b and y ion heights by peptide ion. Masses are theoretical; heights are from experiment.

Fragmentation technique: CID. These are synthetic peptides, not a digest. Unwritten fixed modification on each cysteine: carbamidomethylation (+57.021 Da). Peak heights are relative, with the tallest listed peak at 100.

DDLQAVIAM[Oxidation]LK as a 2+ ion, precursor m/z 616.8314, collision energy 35
231.0612,3% b2
260.1969,5% y2
296.1804,3% y5++
344.1452,19% b3
407.2323,53% y3
445.2624,9% y8++
472.2038,21% b4
478.2694,81% y4
501.8044,21% y9++
543.2409,48% b5
559.3179,14% y10++
591.3535,100% y5
642.3093,60% b6
690.4219,64% y6
755.3934,48% b7
761.4590,75% y7
826.4305,44% b8
889.5176,26% y8
973.4659,10% b9
1002.6016,3% y9
1086.5499,12% b10

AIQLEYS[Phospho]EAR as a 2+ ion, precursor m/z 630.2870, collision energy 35
185.1284,3% b2
246.1561,7% y2
313.1870,38% b3
375.1987,6% y3
426.2711,21% b4
538.2264,100% y8++
542.1970,30% y4
555.3137,37% b5
594.7684,4% y9++
705.2604,50% y5
718.3770,19% b6
834.3029,3% y6
947.3870,62% y7
1075.4456,6% y8
1085.4551,5% b9

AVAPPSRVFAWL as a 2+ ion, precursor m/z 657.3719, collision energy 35
242.1499,2% b3
318.1812,7% y2
389.2183,3% y3
498.7849,3% b10++
523.2875,1% b6
536.8005,88% y9++
572.3191,38% y10++
591.8246,100% b11++
621.8533,2% y11++
635.3552,12% y5
778.4570,5% b8
925.5254,10% b9
975.5411,2% y8
996.5625,23% b10
1072.5939,7% y9
1143.6310,2% y10

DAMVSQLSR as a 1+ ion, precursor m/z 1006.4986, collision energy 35
318.1118,1% b3
417.1802,2% b4
503.2936,2% y4
504.2122,1% b5
590.3256,2% y5
632.2708,2% b6
689.3940,1% y6
745.3549,3% b7
820.4346,3% y7
891.4717,100% y8

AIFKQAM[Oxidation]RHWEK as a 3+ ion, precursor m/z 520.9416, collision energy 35
185.1284,4% b2
276.1554,3% y2
460.2918,35% b4
462.2347,3% y3
550.2951,7% b9++
551.2665,10% y8++
615.3140,18% y9++
643.3348,7% b10++
688.8483,100% y10++
707.8561,24% b11++
745.3903,1% y11++

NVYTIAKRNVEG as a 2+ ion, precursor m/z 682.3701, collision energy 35
214.1186,12% b2
304.1503,1% y3
377.1819,22% b3
387.2169,2% y7++
443.7589,8% y8++
473.7771,7% b8++
478.2296,19% b4
494.2827,15% y9++
530.7985,11% b9++
574.2944,51% y5
575.8144,100% y10++
580.3328,20% b10++
591.3137,4% b5
625.3486,20% y11++
644.8541,36% b11++
662.3508,6% b6
702.3893,39% y6
773.4265,84% y7
790.4457,1% b7
886.5105,47% y8
946.5469,29% b8
987.5582,57% y9
1060.5898,3% b9
1150.6215,47% y10
1159.6582,2% b10

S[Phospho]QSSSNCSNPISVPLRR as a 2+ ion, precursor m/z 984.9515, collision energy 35
469.3007,1% y8++
526.3222,2% y9++
541.3569,20% y4
569.8382,1% y10++
640.4253,7% y5
649.8535,8% y11++
706.8750,7% y12++
727.4573,7% y6
750.3910,17% y13++
793.9070,17% y14++
831.2339,1% b7
837.4230,58% y15++
840.5414,1% y7
897.8956,5% b16++
901.4523,100% y16++
918.2659,34% b8
1032.3088,4% b9
1051.6371,5% y9
1242.4457,1% b11
1428.5461,2% b13
1794.7841,3% b16

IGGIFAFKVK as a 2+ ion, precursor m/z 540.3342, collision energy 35
171.1128,3% b2
228.1343,32% b3
246.1812,12% y2
341.2183,4% b4
370.2287,3% y6++
374.2762,4% y3
417.7473,35% b8++
426.7707,36% y7++
455.2815,21% y8++
467.2815,1% b9++
483.7922,66% y9++
488.2867,40% b5
521.3446,17% y4
559.3239,2% b6
592.3817,13% y5
706.3923,100% b7
739.4501,37% y6
834.4872,1% b8
852.5342,3% y7
909.5557,4% y8
933.5557,9% b9
966.5771,7% y9

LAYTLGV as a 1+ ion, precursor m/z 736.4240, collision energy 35
288.1918,2% y3
348.1918,5% b3
389.2395,9% y4
449.2395,29% b4
552.3028,14% y5
562.3235,100% b5
619.3450,62% b6
623.3399,2% y6

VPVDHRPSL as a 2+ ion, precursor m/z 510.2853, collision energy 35
197.1284,5% b2
296.1969,2% b3
305.1770,2% y5++
316.1867,4% y3
362.6905,3% y6++
411.2238,11% b4
412.2247,8% y7++
444.7379,3% b8++
460.7511,100% y8++
472.2878,6% y4
548.2827,2% b5
609.3467,24% y5
704.3839,4% b6
724.3737,13% y6
823.4421,10% y7
920.4948,2% y8

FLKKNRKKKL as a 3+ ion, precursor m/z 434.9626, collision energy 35
260.1969,7% y2
261.1598,7% b2
336.7476,3% y5++
388.2918,3% y3
389.2547,4% b3
393.7690,4% y6++
394.2505,4% b6++
457.8165,30% y7++
521.8640,82% y8++
522.3455,100% b8++
578.4061,26% y9++
586.3929,48% b9++
786.5308,3% y6
915.5887,2% b7

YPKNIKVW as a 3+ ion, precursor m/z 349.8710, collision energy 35
205.0972,7% y1
252.1343,1% b4++
261.1234,2% b2
273.1759,5% y4++
304.1656,25% y2
308.6763,2% b5++
330.1974,2% y5++
372.7238,4% b6++
389.2183,2% b3
394.2449,9% y6++
422.2580,14% b7++
432.2605,14% y3
442.7713,100% y7++
503.2613,2% b4
545.3446,2% y4
659.3875,3% y5

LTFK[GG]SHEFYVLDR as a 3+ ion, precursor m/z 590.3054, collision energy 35
175.1190,3% y1
215.1390,12% b2
251.6528,1% y4++
290.1459,3% y2
333.1845,1% y5++
403.2299,16% y3
406.7187,4% y6++
414.7218,2% b6++
471.2400,3% y7++
479.2431,9% b7++
502.2984,19% y4
539.7695,12% y8++
552.7773,38% b8++
583.2855,18% y9++
604.3453,7% b4
634.3090,17% b9++
665.3617,29% y5
683.8431,18% b10++
691.3774,1% b5
704.3544,44% y10++
740.3852,6% b11++
777.8886,100% y11++
797.8986,10% b12++
812.4301,12% y6
828.4363,49% b6
941.4727,4% y7
957.4789,1% b7
1104.5472,1% b8
1165.5636,2% y9

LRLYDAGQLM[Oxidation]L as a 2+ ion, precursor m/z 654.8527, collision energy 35
270.1924,5% b2
279.1373,20% y2
383.2765,5% b3
392.2214,18% y3
395.2163,3% b7++
459.2456,3% b8++
515.7877,12% b9++
520.2800,4% y4
546.3398,18% b4
577.3014,13% y5
589.3054,100% b10++
598.3106,15% y10++
648.3385,1% y6
661.3668,17% b5
732.4039,23% b6
763.3655,11% y7
789.4254,12% b7
917.4839,40% b8
926.4288,2% y8
1030.5680,50% b9
1039.5128,8% y9
1177.6034,3% b10
1195.6140,2% y10